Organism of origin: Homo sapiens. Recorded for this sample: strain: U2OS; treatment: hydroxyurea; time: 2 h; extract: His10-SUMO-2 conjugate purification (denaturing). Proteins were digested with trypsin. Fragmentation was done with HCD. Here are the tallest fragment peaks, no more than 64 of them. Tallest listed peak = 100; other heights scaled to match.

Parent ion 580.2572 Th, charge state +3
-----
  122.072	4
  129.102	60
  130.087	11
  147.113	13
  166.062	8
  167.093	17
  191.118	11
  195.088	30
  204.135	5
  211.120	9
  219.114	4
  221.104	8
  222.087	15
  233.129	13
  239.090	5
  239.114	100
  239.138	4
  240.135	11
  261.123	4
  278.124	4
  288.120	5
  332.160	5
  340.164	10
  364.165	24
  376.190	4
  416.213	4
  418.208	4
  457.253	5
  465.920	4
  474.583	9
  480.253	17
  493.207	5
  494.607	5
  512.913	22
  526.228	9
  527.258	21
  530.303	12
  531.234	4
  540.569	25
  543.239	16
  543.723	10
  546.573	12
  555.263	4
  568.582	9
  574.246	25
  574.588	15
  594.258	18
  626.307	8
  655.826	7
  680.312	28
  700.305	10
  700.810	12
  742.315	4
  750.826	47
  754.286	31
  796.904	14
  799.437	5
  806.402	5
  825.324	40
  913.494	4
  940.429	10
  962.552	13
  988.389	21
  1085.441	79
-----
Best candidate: THTGEKPYAC(cam)TEC(cam)GK (99%)
PTMs: carbamidomethylation on C10 and carbamidomethylation on C13
Explained intensity: 62%
Bonds covered: 13 of 14
Protein match: Zinc finger protein 182 (ZNF182, P17025)
Position in protein: 563-577
Organism: Homo sapiens
Precursor neutral mass: 1737.750 Da
Labelled peaks:
y1-H2O 129.102
y1-NH3 130.087
y1 147.113
y2 204.135
a2 211.120
b2-H2O 221.104
int(PY-CO) 233.129
b2 239.114
int(PY) 261.123
int(TGE) 288.120
int(PYA) 332.160
b3 340.164
y3 364.165
b7^2+ 376.190
int(TGEK) 416.213
y4 493.207
b5 526.228
y14^3+ 546.573
prec-H2O^3+ 574.246
prec-NH3^3+ 574.588
y5 594.258
y12^2+ 700.305
y12^2+ isotope 700.810
y13-NH3^2+ 742.315
y13^2+ 750.826
y6 754.286
y7 825.324
y8 988.389
y9 1085.441